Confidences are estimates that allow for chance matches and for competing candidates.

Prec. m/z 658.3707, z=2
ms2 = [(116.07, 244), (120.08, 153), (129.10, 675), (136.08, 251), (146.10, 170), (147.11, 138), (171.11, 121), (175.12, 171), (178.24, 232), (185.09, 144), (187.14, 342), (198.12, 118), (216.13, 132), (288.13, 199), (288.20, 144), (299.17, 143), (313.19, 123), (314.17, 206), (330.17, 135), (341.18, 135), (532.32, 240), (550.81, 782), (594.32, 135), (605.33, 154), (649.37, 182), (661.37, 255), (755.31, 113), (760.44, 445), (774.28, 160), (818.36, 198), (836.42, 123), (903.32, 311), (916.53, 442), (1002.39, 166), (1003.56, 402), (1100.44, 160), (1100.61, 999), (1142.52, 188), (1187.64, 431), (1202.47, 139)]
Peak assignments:
mz,ion
175.12,y1 +R
532.32,y4 +LPF
661.37,y5 +E
760.44,y6 +V
916.53,y8 +GV
1003.56,y9 +S
1100.61,y10 +P
550.81,y10++
1187.64,y11 +S
594.32,y11++
216.13,b2 +KS
313.19,b3 +P
198.12,b2-H2O
649.37,parent-H2O++
185.09,internal SP
341.18,internal PSGV
120.08,immonium F
Leading candidate: KSPSGVVELPFR
Confidence: 0.99
Formula: C60H98N16O17
Calculated mass: 1314.7296 Da
Share of listed intensity explained: 53%
Backbone bonds with an ion: 8 of 11
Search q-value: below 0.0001
Protein match: Adhesin (CUB97_05085, A0A2M8M8Y7)
Residues: 93-104
Neutral mass: 1314.727 Da
Stretches of unproven order: G5-V6, L9-F11

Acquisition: Taxonomy: Prevotella intermedia ATCC 25611 = DSM 20706. Sample details: strain: ATCC 25611. Cleavage enzyme: trypsin. Note that the instrument was Orbitrap Fusion Lumos.